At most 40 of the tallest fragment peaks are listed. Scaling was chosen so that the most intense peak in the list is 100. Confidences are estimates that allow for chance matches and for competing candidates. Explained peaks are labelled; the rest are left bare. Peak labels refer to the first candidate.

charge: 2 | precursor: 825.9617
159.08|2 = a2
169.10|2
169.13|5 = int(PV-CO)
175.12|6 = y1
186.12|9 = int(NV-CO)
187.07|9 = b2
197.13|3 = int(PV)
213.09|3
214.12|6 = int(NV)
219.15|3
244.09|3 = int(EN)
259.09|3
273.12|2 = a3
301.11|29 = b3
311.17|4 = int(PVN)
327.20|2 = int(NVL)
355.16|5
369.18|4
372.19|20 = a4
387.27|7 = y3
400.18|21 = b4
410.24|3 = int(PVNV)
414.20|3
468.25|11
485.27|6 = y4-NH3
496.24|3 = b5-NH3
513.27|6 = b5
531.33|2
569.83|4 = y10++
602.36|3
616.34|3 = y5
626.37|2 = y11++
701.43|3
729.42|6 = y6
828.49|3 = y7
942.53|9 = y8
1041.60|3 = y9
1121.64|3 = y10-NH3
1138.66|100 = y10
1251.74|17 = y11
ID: GENVLPVNVLNDLVR (confidence 99%)
Formula: C72H123N21O23
Matched intensity: 87%
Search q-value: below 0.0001
Protein match: Polyhydroxyalkanoate synthesis repressor PhaR (SPO1294, Q5LTW6)
Residues: 69-83

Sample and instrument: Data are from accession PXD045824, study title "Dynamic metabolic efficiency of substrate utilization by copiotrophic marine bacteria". The study's record names Alteromonas macleodii and Ruegeria pomeroyi DSS-3. Sample conditions: strain: DSS-3; material: cells; medium: acetate. Cleavage enzyme: trypsin. Measurements were performed with Orbitrap Fusion as the instrument.